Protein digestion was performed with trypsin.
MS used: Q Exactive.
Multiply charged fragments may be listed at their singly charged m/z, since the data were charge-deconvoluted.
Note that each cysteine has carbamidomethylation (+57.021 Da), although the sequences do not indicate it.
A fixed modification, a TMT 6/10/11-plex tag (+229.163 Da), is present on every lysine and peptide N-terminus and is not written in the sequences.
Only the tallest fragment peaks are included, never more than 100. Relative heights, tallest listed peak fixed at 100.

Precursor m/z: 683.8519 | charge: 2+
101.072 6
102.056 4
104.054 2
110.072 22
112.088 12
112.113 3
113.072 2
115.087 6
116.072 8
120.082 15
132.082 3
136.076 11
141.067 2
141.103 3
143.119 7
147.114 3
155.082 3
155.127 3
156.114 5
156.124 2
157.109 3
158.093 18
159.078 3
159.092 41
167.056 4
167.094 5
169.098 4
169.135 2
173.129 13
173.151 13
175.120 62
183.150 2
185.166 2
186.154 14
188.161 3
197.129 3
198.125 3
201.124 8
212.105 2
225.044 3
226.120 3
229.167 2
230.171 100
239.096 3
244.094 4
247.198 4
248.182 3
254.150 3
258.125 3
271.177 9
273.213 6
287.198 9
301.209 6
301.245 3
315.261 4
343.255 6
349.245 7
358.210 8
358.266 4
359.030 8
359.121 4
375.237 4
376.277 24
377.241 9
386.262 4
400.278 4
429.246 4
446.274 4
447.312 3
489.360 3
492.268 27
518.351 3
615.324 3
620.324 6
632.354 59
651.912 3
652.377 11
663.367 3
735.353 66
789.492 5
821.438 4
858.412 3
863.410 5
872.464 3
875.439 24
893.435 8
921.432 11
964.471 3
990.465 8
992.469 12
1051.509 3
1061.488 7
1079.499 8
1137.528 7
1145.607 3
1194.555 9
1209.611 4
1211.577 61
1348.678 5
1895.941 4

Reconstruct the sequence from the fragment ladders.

The neutral mass calculated from the precursor m/z 683.8519 and charge 2+ is 1365.689 Da.

Series: y; read from: C-terminus; start: water plus a proton (19.018):
y1 175.120: +156.102 = R
y3 375.237: +200.117 = a gap that may be L/I + S, or T + V (this step gives no order)
y4 446.274: +71.037 = A
y5 632.354: +186.080 = W
y7 875.439: +243.085 = a gap that may be D + Q, or E + N, or G + W (this step gives no order)
y8 990.465: +115.026 = D
What remains between the final y ion and the whole peptide (MH+)? 376.23 = F with the terminal +229.16

b ions read from the N-terminal end; the starting point is a proton (1.007):
b1 377.241: +376.234 = F with the terminal +229.16
b2 492.268: +115.027 = D
b3 620.324: +128.056 = Q
b4 735.353: +115.029 = D
b5 921.432: +186.079 = W
b6 992.469: +71.037 = A
b7 1079.499: +87.030 = S
The gap from the last b ion to the whole peptide (MH+, less water) is 269.19, which corresponds to a gap that may be L/I + R (this step gives no order)

Between the cleavages of b 1079.499 and y 175.120, by the precursor mass: 113.08 = L/I

We match the spectrum to FDQDWASLR, calculated mass 1365.688 Da. The ladders do not distinguish L from I.

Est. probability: 99%
Annotation:
101.072  immonium Q
112.088  immonium R-NH3
120.082  immonium F
141.067  int. AS-H2O
157.109  y1-H2O
158.093  y1-NH3
159.078  int. AS
159.092  immonium W
173.129  int. SL-CO
175.120  y1
201.124  int. SL
230.171  intact tag
244.094  int. DQ
258.125  int. WA
271.177  y2-NH3
349.245  a1
358.210  y3-NH3
359.121  int. DQD
375.237  y3
377.241  b1
429.246  y4-NH3
446.274  y4
492.268  b2
615.324  y5-NH3
620.324  b3
632.354  y5
735.353  b4
858.412  y7-NH3
875.439  y7
893.435  a5
921.432  b5
964.471  a6
990.465  y8
992.469  b6
1051.509  a7
1061.488  b7-H2O
1079.499  b7